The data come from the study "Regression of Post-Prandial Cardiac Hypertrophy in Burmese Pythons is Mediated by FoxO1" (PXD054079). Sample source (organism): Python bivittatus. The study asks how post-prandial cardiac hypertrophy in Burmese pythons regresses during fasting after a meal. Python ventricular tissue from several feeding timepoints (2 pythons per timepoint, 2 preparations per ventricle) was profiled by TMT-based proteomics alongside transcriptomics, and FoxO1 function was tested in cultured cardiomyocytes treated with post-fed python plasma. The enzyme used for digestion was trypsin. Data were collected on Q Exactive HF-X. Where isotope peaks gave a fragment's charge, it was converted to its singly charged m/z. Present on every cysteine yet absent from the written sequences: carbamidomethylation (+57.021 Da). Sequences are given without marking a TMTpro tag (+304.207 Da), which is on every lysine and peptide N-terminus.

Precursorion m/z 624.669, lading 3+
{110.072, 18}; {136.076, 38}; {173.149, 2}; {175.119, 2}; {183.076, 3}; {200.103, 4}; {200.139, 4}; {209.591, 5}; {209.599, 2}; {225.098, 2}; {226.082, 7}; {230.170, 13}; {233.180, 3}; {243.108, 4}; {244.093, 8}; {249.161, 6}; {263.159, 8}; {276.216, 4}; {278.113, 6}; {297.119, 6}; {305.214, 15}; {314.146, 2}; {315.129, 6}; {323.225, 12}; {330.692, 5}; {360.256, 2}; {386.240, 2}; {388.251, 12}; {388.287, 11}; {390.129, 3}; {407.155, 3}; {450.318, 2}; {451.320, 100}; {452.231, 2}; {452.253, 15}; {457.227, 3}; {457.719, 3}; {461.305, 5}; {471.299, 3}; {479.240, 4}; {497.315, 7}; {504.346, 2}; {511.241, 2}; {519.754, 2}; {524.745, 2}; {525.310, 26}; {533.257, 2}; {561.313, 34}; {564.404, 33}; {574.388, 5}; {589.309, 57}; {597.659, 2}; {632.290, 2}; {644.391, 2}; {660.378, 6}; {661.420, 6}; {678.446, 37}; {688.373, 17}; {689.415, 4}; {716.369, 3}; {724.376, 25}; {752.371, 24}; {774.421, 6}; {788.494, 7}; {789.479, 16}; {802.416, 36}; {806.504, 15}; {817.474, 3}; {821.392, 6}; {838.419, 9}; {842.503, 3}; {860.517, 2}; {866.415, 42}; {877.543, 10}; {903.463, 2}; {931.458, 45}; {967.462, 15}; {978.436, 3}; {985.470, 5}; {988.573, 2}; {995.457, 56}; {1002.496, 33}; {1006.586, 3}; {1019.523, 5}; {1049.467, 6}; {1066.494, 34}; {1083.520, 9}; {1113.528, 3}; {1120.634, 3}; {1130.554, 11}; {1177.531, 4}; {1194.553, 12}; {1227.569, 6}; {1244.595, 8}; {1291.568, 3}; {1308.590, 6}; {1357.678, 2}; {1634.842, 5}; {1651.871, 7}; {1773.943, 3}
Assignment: M(ox)HYNEAQNIK - very high, 99%
PTMs: oxidation on M1; Bonds covered: 9 of 9; Organism: Python bivittatus
Fragment assignments:
y1	451.320
b2	589.309
b5	995.457
b5-CH4SO	931.458
b4	866.415
Y immonium	136.076
y3	678.446
b4-CH4SO	802.416
a2	561.313
b6	1066.494
y2	564.404
b6-CH4SO	1002.496
b2-CH4SO	525.310
a3	724.376
b3	752.371
H immonium	110.072
b3-CH4SO	688.373
y4-NH3	789.479
y4	806.504
cleaved tag	305.214
b1	452.253
a5	967.462
b7	1194.553
b7-CH4SO	1130.554
y5	877.543
a4	838.419
int(NE)	244.093
b8-CH4SO	1244.595
y4-H2O	788.494
int(NE-H2O)	226.082
int(YN)	278.113
b6-NH3	1049.467
y3-NH3	661.420
int(NEA-H2O)	297.119
int(NEA)	315.129
b8	1308.590
int(QN)	243.108
int(AQ)	200.103
b7-NH3	1177.531
b8-NH3	1291.568
int(YNE)	407.155
b5-NH3	978.436
y6	1006.586
y7	1120.634
y5-NH3	860.517
b6-H2O++	524.745
int(AQN)	314.146
y6-H2O	988.573
b9-CH4SO	1357.678